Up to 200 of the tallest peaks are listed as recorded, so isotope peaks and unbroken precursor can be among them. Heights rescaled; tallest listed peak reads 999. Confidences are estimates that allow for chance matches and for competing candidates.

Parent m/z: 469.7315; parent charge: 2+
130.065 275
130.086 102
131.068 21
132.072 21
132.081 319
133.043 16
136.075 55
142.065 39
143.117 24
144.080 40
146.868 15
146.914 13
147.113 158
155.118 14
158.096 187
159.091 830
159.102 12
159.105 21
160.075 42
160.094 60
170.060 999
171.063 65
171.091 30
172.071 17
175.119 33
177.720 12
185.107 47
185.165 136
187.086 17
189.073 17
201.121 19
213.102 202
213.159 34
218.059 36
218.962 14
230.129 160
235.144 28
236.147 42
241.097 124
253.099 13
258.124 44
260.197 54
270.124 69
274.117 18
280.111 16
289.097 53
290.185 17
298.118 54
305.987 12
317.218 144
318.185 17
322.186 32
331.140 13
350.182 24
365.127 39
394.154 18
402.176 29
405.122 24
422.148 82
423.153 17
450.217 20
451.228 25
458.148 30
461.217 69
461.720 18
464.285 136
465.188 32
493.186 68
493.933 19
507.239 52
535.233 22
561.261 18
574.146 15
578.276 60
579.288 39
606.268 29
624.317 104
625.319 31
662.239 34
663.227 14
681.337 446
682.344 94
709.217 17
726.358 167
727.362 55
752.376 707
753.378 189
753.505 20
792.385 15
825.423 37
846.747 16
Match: WAGC(+57.02)FGIK, probability 99%
Intensity explained: 46%; Cleavages seen: 7 of 7; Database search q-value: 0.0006; Source protein: SPARC (Sparc, P07214); Cleavage: one end was not made by the enzyme; Order taken from the database: none
Annotated peaks: 130.086 y1-NH3, 133.043 imm. C(cam), 147.113 y1, 159.091 imm. W, 218.059 internal-GC(+57.02), 230.129 a2, 258.124 b2, 260.197 y2, 289.097 internal-AGC(+57.02), 317.218 y3, 365.127 internal-GC(+57.02)F, 422.148 internal-GC(+57.02)FG, 423.153 internal-GC(+57.02)FG iso1, 461.217 prec-NH3++, 461.720 prec-NH3++ iso1, 464.285 y4, 624.317 y5, 625.319 y5 iso1, 681.337 y6, 682.344 y6 iso1, 752.376 y7, 753.378 y7 iso1

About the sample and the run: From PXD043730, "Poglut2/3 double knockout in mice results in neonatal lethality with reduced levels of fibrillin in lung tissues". The sample was sourced from Mus musculus. Protease: trypsin. Instrument: Q Exactive, HCD.